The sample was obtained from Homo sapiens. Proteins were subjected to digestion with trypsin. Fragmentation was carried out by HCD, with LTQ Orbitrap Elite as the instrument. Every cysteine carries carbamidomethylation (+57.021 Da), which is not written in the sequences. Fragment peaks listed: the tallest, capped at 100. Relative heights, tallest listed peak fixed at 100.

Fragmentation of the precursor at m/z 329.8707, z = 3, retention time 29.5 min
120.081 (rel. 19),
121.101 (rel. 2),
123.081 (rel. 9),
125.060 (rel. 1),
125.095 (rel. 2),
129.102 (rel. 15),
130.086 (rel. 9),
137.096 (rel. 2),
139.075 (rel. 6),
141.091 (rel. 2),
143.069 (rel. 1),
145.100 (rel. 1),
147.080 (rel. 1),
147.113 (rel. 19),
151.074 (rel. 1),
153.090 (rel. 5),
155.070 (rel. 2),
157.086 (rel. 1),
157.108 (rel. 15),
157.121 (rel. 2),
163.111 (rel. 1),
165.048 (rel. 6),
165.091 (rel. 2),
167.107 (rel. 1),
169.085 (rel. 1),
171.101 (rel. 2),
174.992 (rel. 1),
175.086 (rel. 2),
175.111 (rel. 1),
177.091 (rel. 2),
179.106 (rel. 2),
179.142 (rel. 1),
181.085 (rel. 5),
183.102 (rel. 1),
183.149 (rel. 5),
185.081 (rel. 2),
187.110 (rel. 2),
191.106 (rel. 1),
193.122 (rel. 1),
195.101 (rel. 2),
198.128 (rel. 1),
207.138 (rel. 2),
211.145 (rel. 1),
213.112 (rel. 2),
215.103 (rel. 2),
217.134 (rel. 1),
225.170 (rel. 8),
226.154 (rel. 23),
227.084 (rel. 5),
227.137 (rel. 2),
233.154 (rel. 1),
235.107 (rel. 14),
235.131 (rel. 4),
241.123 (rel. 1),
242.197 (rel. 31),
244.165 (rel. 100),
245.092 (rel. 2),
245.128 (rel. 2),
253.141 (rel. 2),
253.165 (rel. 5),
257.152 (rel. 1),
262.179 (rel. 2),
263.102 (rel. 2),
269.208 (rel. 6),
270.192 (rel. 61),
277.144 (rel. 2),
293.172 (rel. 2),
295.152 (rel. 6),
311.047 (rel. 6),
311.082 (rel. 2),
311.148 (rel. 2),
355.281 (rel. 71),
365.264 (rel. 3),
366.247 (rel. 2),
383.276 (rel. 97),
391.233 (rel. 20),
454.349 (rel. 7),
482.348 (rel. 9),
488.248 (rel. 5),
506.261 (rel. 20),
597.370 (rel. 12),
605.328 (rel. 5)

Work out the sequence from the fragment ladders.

The neutral mass calculated from the precursor m/z 329.8707 and charge 3+ is 986.590 Da.

y ladder from the C-terminus, baseline water + proton = 19.018:
y1 147.113: +128.095 = K
y2 244.165: +97.052 = P
y3 391.233: +147.068 = F
y4 506.261: +115.028 = D
y5 605.328: +99.067 = V
Last y -> MH+ (whole peptide): 382.27 = a stretch of undetermined residues

Series: b; read from: N-terminus; start: a proton (1.007):
b2 270.192: +269.185 = possibly L/I + R
b3 383.276: +113.084 = L/I
b4 482.348: +99.072 = V
b5 597.370: +115.022 = D
From the last b ion to the whole peptide (MH+ - H2O): 372.22 = a stretch of undetermined residues

That gives <gap 269.185>LVDFPK; these steps do not settle the rest. Any L could be I.

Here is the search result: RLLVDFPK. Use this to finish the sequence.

The gap of 269.185 is RL, calculated 269.185.
The whole peptide comes to 986.591 Da, against 986.590 measured.

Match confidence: 99%
Peak labels:
147.113	y1
244.165	y2
391.233	y3
506.261	y4
605.328	y5
270.192	b2
383.276	b3
482.348	b4
597.370	b5
129.102	y1-H2O
130.086	y1-NH3
226.154	y2-H2O
227.137	y2-NH3
488.248	y4-H2O
253.165	b2-NH3
365.264	b3-H2O
366.247	b3-NH3
242.197	a2
355.281	a3
454.349	a4
215.103	VD internal
217.134	FP-CO internal
235.107	DF-CO internal
245.128	FP internal
263.102	DF internal
120.081	imm. F